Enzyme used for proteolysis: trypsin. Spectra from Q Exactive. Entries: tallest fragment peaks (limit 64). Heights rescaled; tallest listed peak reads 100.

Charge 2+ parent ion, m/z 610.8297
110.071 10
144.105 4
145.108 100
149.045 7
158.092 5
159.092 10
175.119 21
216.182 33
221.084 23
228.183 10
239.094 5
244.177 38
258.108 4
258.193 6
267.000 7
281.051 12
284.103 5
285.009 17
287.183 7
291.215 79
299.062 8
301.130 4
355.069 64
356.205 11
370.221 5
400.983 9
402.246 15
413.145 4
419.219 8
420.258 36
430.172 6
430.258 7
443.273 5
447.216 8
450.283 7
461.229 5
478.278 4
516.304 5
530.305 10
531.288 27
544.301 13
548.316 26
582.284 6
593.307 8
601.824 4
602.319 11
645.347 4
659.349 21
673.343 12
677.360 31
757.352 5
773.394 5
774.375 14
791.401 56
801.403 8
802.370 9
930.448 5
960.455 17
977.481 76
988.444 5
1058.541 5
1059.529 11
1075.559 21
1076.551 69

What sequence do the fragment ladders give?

Precursor at m/z 610.8297 and 2+, hence neutral mass 1219.645 Da.

The y ions, taken from the C-terminus, build up from water plus a proton (19.018):
y1 291.215: +272.197 = K(+144.10)
y2 420.258: +129.043 = E
y3 548.316: +128.058 = Q
y4 677.360: +129.044 = E
y5 791.401: +114.041 = N
y6 977.481: +186.080 = W
MH+ - last y ion: 243.17 = V with the terminal +144.10

b ladder (N-terminus first), start = proton (1.007):
b1 244.177: +243.170 = V with the terminal +144.10
b2 430.258: +186.081 = W
b3 544.301: +114.043 = N
b4 673.343: +129.042 = E
b5 801.403: +128.060 = Q
b6 930.448: +129.045 = E
Step from the last b ion to MH+ less water: 272.19 = K(+144.10)

The peptide [iTRAQ4plex]-VWNEQEK[iTRAQ4plex] is the match, with a theoretical mass of 1219.644 Da.

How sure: firm, 99%
Fragment annotation: {"145.108": "tag ion", "159.092": "immonium W", "216.182": "a1", "244.177": "b1", "258.108": "internal EQ", "291.215": "y1", "301.130": "internal WN", "402.246": "y2-H2O", "420.258": "y2", "430.172": "internal WNE", "430.258": "b2", "516.304": "a3", "530.305": "y3-H2O", "531.288": "y3-NH3", "544.301": "b3", "548.316": "y3", "601.824": "precursor-H2O(2+)", "602.319": "precursor-NH3(2+)", "645.347": "a4", "659.349": "y4-H2O", "673.343": "b4", "677.360": "y4", "773.394": "y5-H2O", "774.375": "y5-NH3", "791.401": "y5", "801.403": "b5", "930.448": "b6", "960.455": "y6-NH3", "977.481": "y6"}